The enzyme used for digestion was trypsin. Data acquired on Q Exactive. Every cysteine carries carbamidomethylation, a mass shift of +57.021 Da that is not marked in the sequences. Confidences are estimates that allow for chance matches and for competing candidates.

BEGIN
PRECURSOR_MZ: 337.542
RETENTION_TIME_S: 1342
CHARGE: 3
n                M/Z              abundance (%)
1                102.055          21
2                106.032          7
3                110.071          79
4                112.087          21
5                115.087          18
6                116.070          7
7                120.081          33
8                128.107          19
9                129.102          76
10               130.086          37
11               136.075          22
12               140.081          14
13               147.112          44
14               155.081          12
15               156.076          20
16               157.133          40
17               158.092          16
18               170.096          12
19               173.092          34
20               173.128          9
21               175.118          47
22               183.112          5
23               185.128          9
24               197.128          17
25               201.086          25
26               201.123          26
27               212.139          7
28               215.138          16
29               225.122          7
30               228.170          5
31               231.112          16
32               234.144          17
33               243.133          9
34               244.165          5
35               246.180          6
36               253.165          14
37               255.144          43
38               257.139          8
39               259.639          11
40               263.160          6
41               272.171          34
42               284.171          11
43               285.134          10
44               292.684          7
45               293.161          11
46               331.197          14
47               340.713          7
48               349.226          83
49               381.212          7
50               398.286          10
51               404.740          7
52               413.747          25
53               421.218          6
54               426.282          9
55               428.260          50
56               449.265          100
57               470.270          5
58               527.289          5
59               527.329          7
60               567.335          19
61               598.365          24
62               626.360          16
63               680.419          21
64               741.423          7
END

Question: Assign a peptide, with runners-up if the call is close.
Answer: LAELRGVPR, 99%

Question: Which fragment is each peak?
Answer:
102.055 Imm-E
112.087 Imm-R-NH3
157.133 a2
158.092 y1-NH3
175.118 y1
185.128 b2
255.144 y2-NH3
272.171 y2
284.171 y5-NH3 2+
292.684 y5 2+
340.713 y6-NH3 2+
349.226 y6 2+
404.740 y7-H2O 2+
413.747 y7 2+
426.282 int(LRGV)
428.260 y4
449.265 y8 2+
470.270 int(AELR)
567.335 y5-NH3
680.419 y6-NH3

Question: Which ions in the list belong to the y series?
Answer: y1, y2, y4, y5, y6, y7 and y8.

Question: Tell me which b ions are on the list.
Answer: b2.

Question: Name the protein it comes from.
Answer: Dihydropyrimidinase-related protein 2 (DPYSL2, A0A9L0SPS8), residues 593 to 601.

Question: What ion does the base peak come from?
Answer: You are looking at y8 2+ at m/z 449.265, which corresponds to the last 8 residues (AELRGVPR), charge 2+.